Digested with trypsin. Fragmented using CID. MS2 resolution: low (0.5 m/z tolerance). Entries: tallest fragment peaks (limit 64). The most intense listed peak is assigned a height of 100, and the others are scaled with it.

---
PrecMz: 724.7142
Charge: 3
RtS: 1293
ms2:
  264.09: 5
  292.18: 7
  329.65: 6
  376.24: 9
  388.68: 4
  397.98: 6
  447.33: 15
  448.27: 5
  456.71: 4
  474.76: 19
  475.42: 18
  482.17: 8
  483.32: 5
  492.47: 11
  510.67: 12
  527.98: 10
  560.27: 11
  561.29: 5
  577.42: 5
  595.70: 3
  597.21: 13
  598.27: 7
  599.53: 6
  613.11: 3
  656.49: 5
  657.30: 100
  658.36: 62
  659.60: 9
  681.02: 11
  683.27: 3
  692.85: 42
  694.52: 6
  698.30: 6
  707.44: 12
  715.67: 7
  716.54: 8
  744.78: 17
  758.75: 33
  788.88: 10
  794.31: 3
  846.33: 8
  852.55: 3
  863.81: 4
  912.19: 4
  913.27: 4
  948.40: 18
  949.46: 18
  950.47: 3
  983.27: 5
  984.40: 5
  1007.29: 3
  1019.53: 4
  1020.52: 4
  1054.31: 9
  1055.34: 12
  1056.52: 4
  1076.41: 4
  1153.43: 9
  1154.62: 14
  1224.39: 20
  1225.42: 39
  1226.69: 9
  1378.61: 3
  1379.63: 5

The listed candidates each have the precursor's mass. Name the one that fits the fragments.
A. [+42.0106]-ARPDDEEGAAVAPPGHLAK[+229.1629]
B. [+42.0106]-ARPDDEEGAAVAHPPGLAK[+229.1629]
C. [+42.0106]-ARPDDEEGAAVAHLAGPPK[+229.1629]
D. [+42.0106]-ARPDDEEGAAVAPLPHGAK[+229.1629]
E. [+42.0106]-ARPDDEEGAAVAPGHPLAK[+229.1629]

[+42.0106]-ARPDDEEGAAVAPGHPLAK[+229.1629], candidate E. How many b and y ions match? 24 for A, 25 for B, 24 for C, 24 for D and 30 for E.

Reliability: 0.99
Labelled peaks: y1 376.24, y2 447.33, y2 isotope 448.27, b8++ 456.71, y7++ 474.76, b4 482.17, b9++ 492.47, y8++ 510.67, b10++ 527.98, y3 560.27, y3 isotope 561.29, b11++ 577.42, b5 597.21, b5 isotope 598.27, y4 657.30, b15++ 758.75, y14++ 788.88, y5 794.31, b8 912.19, y7 948.40, b9 983.27, y8 1019.53, b10 1054.31, b11 1153.43, b12 1224.39, b14 1378.61